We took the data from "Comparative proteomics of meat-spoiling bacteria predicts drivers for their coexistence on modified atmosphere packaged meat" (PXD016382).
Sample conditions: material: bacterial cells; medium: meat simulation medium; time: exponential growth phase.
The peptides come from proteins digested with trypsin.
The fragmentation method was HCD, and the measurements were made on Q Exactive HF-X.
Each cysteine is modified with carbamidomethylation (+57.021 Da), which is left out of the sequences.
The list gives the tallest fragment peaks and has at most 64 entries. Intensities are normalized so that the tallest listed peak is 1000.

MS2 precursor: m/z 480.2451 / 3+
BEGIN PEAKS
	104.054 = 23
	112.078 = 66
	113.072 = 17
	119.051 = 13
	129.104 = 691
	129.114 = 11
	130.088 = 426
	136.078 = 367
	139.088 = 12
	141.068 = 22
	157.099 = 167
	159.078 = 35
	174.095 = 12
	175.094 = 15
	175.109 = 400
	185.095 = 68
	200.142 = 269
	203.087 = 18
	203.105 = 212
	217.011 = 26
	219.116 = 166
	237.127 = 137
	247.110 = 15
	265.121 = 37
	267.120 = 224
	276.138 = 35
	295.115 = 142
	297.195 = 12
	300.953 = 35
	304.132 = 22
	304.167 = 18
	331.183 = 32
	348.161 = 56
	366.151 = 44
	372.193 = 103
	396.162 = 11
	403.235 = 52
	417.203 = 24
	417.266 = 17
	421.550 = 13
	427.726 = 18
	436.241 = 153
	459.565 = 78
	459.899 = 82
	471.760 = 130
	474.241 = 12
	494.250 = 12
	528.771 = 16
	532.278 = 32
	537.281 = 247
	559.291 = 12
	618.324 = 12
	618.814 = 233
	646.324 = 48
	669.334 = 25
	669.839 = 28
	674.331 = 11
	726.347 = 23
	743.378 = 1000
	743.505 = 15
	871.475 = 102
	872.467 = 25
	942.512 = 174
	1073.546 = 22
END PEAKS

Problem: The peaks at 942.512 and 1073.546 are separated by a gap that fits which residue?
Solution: The spacing comes out at 131.034. That corresponds to methionine (M), residue mass 131.040.

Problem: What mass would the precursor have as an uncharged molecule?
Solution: Using (m/z − 1.00728) × 3, the mass is 1437.713 Da.

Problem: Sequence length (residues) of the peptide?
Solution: Residues: 12.

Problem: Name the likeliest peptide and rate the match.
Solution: TTYMAKPNEVER
Conf.: very high

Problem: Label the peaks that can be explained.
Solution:
| m/z | ion |
|---|---|
| 104.054 | M immonium |
| 129.114 | R immonium |
| 136.078 | Y immonium |
| 175.094 | int(MA-28) |
| 175.109 | a2 |
| 185.095 | b2-18 |
| 200.142 | int(AK) |
| 203.087 | int(MA) |
| 203.105 | b2 |
| 237.127 | int(TY-28) |
| 247.110 | int(TY-18) |
| 265.121 | int(TY) |
| 267.120 | int(YM-28) |
| 295.115 | int(YM) |
| 297.195 | int(AKP) |
| 304.167 | y2 |
| 331.183 | int(MAK) |
| 348.161 | b3-18 |
| 366.151 | int(YMA) |
| 372.193 | y6^2+ |
| 396.162 | int(TYM) |
| 403.235 | y3 |
| 427.726 | y7-17^2+ |
| 436.241 | y7^2+ |
| 471.760 | y8^2+ |
| 474.241 | p-18^3+ |
| 494.250 | int(YMAK) |
| 528.771 | y9-17^2+ |
| 532.278 | y4 |
| 537.281 | y9^2+ |
| 618.814 | y10^2+ |
| 646.324 | y5 |
| 669.334 | y11^2+ |
| 669.839 | y11^2+ iso1 |
| 726.347 | y6-17 |
| 743.378 | y6 |
| 871.475 | y7 |
| 942.512 | y8 |
| 1073.546 | y9 |

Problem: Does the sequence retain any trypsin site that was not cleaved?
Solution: It has none.

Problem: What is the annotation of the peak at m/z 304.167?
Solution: For m/z 304.167, the assignment is y2: the last 2 residues (ER), charge 1+.